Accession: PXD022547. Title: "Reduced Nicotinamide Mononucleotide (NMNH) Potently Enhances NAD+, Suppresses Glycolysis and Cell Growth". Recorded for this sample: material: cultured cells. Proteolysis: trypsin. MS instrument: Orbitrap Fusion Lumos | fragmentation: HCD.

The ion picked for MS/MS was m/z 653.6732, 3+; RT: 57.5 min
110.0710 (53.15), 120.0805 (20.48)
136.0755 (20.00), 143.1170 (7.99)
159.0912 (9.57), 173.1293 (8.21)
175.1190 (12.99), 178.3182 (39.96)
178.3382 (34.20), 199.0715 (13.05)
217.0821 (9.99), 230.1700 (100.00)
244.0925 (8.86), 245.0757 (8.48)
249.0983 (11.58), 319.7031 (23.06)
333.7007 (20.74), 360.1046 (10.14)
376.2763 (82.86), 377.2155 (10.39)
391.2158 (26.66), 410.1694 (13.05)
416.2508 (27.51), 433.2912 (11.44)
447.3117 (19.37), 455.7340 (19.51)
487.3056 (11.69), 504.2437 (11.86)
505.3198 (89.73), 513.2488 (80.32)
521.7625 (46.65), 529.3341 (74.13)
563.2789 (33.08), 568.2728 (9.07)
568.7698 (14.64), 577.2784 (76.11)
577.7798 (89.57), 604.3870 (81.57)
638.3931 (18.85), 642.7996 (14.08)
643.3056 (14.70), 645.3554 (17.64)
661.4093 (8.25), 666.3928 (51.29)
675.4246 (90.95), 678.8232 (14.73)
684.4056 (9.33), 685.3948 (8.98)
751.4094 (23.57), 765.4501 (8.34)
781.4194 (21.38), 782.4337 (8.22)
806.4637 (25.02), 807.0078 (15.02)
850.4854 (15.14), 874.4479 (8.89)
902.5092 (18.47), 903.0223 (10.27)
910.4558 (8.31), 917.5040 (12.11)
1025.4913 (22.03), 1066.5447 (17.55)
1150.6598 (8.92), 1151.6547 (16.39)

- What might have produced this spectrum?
  (+229.16)-WLHN(+0.98)EDQMAVEK(+229.16) - secure

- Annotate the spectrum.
  376.2763,y1 +K(+229.16)
505.3198,y2 +E
604.3870,y3 +V
675.4246,y4 +A
806.4637,y5 +M
416.2508,b1 +(+229.16)-W
529.3341,b2 +L
666.3928,b3 +H
333.7007,b3++
781.4194,b4 +N(+0.98)
391.2158,b4++
910.4558,b5 +E
455.7340,b5++
1025.4913,b6 +D
513.2488,b6++
577.2784,b7++ +Q
642.7996,b8++ +M
487.3056,y2-H2O
917.5040,y6-NH3
504.2437,b6-H2O++
568.2728,b7-H2O++
568.7698,b7-NH3++
638.3931,a3
217.0821,internal N(+0.98)E-CO
244.0925,internal DQ
245.0757,internal N(+0.98)E
360.1046,internal N(+0.98)ED
110.0710,immonium H
159.0912,immonium W
230.1700,cleaved tag
577.7798,b7++ 13C
643.3056,b8++ 13C